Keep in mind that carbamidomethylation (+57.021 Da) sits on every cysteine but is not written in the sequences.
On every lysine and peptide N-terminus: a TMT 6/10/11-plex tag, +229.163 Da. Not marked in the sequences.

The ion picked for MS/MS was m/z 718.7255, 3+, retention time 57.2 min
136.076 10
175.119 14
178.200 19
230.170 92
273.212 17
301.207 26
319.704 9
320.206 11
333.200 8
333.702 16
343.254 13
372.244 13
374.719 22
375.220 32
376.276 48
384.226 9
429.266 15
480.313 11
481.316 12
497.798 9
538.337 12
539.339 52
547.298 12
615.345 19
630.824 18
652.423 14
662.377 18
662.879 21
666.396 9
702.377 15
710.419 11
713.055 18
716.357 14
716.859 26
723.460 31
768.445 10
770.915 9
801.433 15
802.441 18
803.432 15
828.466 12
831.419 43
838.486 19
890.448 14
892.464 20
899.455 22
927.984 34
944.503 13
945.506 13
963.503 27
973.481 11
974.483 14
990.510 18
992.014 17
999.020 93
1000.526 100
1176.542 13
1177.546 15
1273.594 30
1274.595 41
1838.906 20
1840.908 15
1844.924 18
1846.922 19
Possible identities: {"AAGWSELSERDAIYK": 0.99}
Modifications: only the fixed ones
Calculated monoisotopic mass: 2153.1523 Da
Precursor error: +1.1 ppm
Share of listed intensity explained: 37%
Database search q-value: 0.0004
From protein: Pterin-4-alpha-carbinolamine dehydratase 2 (Pcbd2, Q9CZL5)
Location: 55-69
Identified fragments:
Imm-Y	136.076
tag ion	230.170
a(1)	273.212
b(1)	301.207
b(2)	372.244
y(1)	376.276
b(3)	429.266
y(6)(2+)	497.798
y(2)	539.339
b(4)	615.345
y(3)	652.423
y(9)(2+)	662.377
y(9)(2+) iso1	662.879
b(5)	702.377
prec-17(3+)	713.055
b(11)(2+)	716.357
y(4)	723.460
b(6)	831.419
y(5)	838.486
b(7)	944.503
b(7) iso1	945.506

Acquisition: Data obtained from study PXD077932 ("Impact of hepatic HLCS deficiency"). The sample originates from Mus musculus. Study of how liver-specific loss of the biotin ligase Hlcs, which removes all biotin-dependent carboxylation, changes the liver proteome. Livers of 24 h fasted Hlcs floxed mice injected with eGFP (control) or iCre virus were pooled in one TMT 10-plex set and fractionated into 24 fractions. Conditions of this sample: run type: fraction series; material: liver; genotype: Hlcs floxed; time: 24 h fasted; tmt mix: eGFP-injected control and iCre-injected Hlcs liver knockout; fraction: 3. The peptides result from digestion with trypsin. Acquisition: HCD on Orbitrap Fusion Lumos.